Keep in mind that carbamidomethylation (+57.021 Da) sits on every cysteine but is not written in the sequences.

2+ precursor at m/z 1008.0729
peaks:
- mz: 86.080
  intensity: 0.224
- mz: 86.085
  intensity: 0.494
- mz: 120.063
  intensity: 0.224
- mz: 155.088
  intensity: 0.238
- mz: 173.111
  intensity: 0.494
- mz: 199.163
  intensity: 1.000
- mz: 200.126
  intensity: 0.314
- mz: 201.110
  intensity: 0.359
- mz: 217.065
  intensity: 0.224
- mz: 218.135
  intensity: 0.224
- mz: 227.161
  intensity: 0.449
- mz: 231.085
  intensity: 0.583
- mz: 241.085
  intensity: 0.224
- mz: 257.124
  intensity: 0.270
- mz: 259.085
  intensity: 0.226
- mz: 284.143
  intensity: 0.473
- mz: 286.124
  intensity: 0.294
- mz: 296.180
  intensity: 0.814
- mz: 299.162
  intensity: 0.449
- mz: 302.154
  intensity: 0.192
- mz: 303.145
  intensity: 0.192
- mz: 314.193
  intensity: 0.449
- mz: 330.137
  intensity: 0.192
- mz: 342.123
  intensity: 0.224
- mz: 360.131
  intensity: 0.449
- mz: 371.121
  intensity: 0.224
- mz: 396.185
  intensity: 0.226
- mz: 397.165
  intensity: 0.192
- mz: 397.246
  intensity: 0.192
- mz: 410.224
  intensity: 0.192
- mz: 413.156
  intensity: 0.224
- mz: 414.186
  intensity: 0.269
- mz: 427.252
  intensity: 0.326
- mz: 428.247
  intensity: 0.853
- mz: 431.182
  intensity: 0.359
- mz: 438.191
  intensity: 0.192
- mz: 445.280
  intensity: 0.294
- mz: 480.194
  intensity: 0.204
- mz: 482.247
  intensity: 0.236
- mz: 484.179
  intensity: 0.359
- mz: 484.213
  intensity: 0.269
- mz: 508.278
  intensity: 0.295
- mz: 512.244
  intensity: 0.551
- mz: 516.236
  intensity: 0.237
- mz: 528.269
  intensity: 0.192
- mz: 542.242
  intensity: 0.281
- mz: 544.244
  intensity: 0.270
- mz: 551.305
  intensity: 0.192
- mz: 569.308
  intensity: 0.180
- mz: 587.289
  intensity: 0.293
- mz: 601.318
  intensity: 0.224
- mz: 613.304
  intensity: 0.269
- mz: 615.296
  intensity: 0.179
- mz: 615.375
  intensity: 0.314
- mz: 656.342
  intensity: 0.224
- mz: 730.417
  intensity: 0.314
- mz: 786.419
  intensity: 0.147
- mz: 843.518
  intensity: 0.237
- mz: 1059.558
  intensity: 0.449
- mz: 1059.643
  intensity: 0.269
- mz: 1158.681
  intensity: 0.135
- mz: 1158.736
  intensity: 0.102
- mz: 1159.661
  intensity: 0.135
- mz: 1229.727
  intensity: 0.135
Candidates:
#1 LISITEEAVSELDGIQVAK (high)
Mods: none
Chemical formula: C88H151N21O32
Calculated monoisotopic mass: 2014.0834 Da
Matched intensity: 12%
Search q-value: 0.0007
From protein: 5'-methylthioadenosine/S-adenosylhomocysteine nucleosidase (mtnN, O32028)
Residues: 125-143
Protein's organism: Bacillus subtilis
Peaks accounted for:
| m/z | ion |
|---|---|
| 428.25 | y4-NH3 |
| 445.28 | y4 |
| 615.38 | y6 |
| 730.42 | y7 |
| 786.42 | b7 |
| 1059.56 | y10 |

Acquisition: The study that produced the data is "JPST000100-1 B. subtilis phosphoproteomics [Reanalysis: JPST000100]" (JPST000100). This sample is of Bacillus subtilis origin. The sample: extract: phosphopeptide enrichment. Proteins were subjected to digestion with trypsin. Measured on TripleTOF 5600.